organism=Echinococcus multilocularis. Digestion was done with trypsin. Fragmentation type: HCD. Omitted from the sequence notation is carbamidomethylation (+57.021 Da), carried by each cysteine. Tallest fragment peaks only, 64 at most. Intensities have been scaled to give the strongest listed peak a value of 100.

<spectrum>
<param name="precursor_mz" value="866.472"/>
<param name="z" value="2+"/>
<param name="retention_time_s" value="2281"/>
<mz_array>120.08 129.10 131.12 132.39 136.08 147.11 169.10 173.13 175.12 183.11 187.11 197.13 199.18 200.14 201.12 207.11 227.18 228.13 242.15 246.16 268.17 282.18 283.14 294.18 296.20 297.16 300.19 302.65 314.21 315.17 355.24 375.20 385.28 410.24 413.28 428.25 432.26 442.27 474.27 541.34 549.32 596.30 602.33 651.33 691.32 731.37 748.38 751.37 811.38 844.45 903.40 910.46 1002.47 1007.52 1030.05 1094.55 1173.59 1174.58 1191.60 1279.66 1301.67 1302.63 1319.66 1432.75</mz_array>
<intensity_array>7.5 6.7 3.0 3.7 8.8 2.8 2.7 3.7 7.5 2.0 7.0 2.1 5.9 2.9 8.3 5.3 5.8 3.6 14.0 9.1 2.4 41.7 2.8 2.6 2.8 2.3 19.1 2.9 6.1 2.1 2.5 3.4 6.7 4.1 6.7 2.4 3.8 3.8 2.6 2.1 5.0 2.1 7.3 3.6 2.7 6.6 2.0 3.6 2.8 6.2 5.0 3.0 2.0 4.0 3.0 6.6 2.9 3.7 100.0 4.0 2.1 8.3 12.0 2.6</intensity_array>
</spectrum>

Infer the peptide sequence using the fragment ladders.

The precursor is at m/z 866.472, its charge is 2+, and its neutral mass is 1730.929 Da.

y ladder, starting at 19.018 for water plus a proton, read from the C-terminus:
y1 175.12: +156.10 = R
y2 246.16: +71.04 = A
y3 375.20: +129.04 = E
y4 474.27: +99.07 = V
y5 602.33: +128.06 = Q
y6 731.37: +129.04 = E
y7 844.45: +113.08 = L/I
y8 1007.52: +163.07 = Y
y9 1094.55: +87.03 = S
y10 1191.60: +97.05 = P
y11 1319.66: +128.06 = Q
y12 1432.75: +113.09 = L/I
The last y ion falls 299.19 short of MH+, which corresponds to an unresolved gap

Stepping through the b ions from the N-terminus, beginning from a proton (1.007):
b2 187.11: +186.10 = a gap that may be S + V (this step gives no order)
b3 300.19: +113.08 = L/I
b4 413.28: +113.09 = L/I
b5 541.34: +128.06 = Q

These steps get as far as (186.10 Da)LLQPSYLEQVEAR, leaving the gaps open. I and L are not distinguished.

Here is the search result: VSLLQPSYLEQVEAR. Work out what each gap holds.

186.10: VS, 186.100 by calculation
Calculated mass 1730.920 Da; observed 1730.929 Da.

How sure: 99%
Ions assigned: 175.12 is y1 +R; 246.16 is y2 +A; 375.20 is y3 +E; 474.27 is y4 +V; 602.33 is y5 +Q; 731.37 is y6 +E; 844.45 is y7 +L; 1007.52 is y8 +Y; 1094.55 is y9 +S; 1191.60 is y10 +P; 1319.66 is y11 +Q; 1432.75 is y12 +L; 187.11 is b2 +VS; 300.19 is b3 +L; 413.28 is b4 +L; 541.34 is b5 +Q; 1173.59 is y10-H2O; 1174.58 is y10-NH3; 1302.63 is y11-NH3; 651.33 is y11-H2O²⁺; 169.10 is b2-H2O; 282.18 is b3-H2O; 385.28 is a4; 173.13 is internal-SL-CO; 183.11 is internal-SL-H2O; 199.18 is internal-LL-CO; 200.14 is internal-QV-CO; 201.12 is internal-SL; 227.18 is internal-LL; 228.13 is internal-QV; 242.15 is internal-LQ; 296.20 is internal-SLL-H2O; 314.21 is internal-SLL; 355.24 is internal-LLQ; 442.27 is internal-SLLQ; 136.08 is imm Y